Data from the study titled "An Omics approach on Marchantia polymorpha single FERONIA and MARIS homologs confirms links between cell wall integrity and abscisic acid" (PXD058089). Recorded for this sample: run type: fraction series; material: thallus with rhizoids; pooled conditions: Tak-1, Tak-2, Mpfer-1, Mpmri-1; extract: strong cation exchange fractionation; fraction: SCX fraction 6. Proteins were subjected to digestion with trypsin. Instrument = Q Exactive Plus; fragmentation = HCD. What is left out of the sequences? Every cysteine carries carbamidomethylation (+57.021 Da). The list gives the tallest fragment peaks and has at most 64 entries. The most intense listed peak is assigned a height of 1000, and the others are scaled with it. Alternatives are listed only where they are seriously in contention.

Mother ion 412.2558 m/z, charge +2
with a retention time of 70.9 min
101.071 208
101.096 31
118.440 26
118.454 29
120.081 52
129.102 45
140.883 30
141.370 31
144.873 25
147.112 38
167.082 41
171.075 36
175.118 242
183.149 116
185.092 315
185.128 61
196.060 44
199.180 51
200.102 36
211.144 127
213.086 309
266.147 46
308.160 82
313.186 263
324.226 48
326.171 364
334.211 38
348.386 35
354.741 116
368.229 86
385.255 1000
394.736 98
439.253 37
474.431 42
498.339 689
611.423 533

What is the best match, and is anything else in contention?
DPLLPLR
Confidence: confident

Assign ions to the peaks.
y1 175.118
PL-CO internal 183.149
a2 185.092
PL internal 211.144
b2 213.086
b3-H2O 308.160
PLL internal 324.226
b3 326.171
y6 2+ 354.741
y3-NH3 368.229
y3 385.255
b4 439.253
y4 498.339
y5 611.423

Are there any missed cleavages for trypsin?
Count: 0.

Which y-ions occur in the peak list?
y1, y3, y4, y5 and y6.

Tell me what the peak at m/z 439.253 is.
m/z 439.253 is b4: the first 4 residues (DPLL), charge 1+.